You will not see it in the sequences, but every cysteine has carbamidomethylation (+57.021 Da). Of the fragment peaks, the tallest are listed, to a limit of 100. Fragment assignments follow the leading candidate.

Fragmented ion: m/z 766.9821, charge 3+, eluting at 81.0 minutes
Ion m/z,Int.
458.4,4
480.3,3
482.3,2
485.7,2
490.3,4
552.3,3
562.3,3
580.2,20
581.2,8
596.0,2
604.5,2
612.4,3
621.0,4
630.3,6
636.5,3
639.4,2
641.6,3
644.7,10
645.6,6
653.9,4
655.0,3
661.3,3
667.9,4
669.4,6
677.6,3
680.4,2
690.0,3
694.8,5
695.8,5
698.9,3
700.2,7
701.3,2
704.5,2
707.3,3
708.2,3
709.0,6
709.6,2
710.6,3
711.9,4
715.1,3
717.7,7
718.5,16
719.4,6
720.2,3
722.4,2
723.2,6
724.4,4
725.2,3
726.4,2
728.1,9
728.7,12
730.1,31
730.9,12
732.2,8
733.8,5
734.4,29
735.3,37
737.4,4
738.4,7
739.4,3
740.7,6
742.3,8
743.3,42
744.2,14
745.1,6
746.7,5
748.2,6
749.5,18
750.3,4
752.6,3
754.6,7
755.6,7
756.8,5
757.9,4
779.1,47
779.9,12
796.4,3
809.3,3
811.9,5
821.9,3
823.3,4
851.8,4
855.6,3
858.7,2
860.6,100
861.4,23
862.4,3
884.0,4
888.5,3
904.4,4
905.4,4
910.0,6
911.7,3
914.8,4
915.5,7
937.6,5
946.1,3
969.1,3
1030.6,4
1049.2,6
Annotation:
mz,ion
490.3,y4
580.2,b5
581.2,b5 13C
730.1,y12^2 or y13-H3PO4^2
734.4,p-H3PO4^3
743.3,b6
744.2,b6 13C
779.1,y13^2
860.6,y14^2
Sequence: DSDYVYPSLES(+79.97)DEDNPVFK
Confidence in the match: fairly high, 85%
Other possibilities: DSDYVYPS(+79.97)LESDEDNPVFK, very low, 15%
The peaks do not settle the modification site.
Mods: phosphorylation on S11
Monoisotopic mass: 2297.9253 Da
Share of listed intensity explained: 38%
Backbone bonds with an ion: 3 of 18
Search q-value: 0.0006
Source protein: Lysine-specific demethylase PHF2 (Phf2, Q9WTU0)
Residues: 866-884
Organism: Mus musculus
Observed mass: 2297.924 Da

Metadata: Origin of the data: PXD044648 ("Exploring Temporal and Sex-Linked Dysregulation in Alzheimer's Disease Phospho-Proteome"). Origin (species): Mus musculus. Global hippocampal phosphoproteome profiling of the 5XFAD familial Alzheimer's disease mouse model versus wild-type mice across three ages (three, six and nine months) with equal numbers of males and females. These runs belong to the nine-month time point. Experimental condition: material: hippocampus; time: 9 months of age; extract: TiO2-enriched phosphopeptides. Proteolytic enzyme: trypsin. Acquisition details: instrument LTQ Orbitrap Elite, fragmentation CID. Fragments were measured at unit resolution, so match them within 0.5 m/z.